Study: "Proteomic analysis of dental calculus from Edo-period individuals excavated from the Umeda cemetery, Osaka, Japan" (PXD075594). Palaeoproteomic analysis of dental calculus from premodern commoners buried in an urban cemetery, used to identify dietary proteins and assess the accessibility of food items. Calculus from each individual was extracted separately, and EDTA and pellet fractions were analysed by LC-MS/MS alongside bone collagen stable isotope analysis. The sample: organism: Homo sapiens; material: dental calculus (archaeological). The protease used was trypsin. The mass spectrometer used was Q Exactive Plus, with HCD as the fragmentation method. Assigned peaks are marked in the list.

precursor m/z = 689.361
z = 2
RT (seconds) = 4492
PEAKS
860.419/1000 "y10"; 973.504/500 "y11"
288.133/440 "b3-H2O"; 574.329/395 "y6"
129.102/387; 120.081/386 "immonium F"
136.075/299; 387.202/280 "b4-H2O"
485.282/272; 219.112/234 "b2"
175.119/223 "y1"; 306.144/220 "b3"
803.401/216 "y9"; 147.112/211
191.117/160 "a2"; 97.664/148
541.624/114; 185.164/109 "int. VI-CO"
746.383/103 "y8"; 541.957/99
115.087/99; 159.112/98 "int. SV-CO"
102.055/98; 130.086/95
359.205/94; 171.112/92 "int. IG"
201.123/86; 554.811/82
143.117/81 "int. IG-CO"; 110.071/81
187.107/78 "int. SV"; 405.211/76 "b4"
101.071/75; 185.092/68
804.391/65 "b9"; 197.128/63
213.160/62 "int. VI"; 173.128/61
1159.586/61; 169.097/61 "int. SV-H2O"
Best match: AFSVIGGGDSAAAVR
How sure: almost certain, 99%
Molecular formula: C59H96N18O20; Monoisotopic mass: 1376.7048 Da; Share of listed intensity explained: 66%; Cleavages seen: 8 of 14; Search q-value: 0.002; Order taken from the database: A1-F2, G8-D9, S10-V14